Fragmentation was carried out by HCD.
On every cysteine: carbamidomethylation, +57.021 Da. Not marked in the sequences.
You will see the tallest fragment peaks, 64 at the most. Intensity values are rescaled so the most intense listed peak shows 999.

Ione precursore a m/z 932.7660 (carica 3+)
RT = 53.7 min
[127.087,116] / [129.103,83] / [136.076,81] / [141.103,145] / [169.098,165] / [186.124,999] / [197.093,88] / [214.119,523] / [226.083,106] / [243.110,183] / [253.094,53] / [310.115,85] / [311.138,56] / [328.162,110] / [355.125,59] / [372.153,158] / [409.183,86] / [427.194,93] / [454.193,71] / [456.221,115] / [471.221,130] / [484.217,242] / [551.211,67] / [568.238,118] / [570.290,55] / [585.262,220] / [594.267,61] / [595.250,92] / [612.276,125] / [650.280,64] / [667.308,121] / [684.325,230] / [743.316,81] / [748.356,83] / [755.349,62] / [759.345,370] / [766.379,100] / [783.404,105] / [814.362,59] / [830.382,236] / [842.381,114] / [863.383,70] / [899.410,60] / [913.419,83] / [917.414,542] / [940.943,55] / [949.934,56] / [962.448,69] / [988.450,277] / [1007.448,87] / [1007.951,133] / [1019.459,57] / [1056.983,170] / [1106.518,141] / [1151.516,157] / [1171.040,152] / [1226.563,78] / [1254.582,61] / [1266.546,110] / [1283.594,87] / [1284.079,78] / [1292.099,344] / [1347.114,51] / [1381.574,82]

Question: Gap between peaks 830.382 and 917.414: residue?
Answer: With a residue mass of 87.032, serine (S) matches the gap of 87.032.

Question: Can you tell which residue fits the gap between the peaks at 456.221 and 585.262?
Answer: The peaks are 129.041 apart, matching glutamate (E) with residue mass 129.043.

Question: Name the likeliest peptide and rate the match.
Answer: NVNQEVVDFEKLDDYASAFQGHDVG [99%]

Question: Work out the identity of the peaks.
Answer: 427.19 -> y4, 484.22 -> y5, 612.28 -> y6, 759.35 -> y7, 830.38 -> y8, 917.41 -> y9, 988.45 -> y10, 1151.52 -> y11, 1266.55 -> y12, 1381.57 -> y13, 949.93 -> y17(2+), 1007.45 -> y18(2+), 1056.98 -> y19(2+), 1106.52 -> y20(2+), 1171.04 -> y21(2+), 1292.10 -> y23(2+), 214.12 -> b2, 328.16 -> b3, 456.22 -> b4, 585.26 -> b5, 783.40 -> b7, 409.18 -> y4-18, 594.27 -> y6-18, 595.25 -> y6-17, 899.41 -> y9-18, 1226.56 -> y22-17(2+), 197.09 -> b2-17, 311.14 -> b3-17, 568.24 -> b5-17, 667.31 -> b6-17, 766.38 -> b7-17, 186.12 -> a2, 243.11 -> int NQ, 253.09 -> int HD, 310.12 -> int GHD, 372.15 -> int NQE, 471.22 -> int VNQE, 136.08 -> Y immonium, 1007.95 -> y18(2+) isotope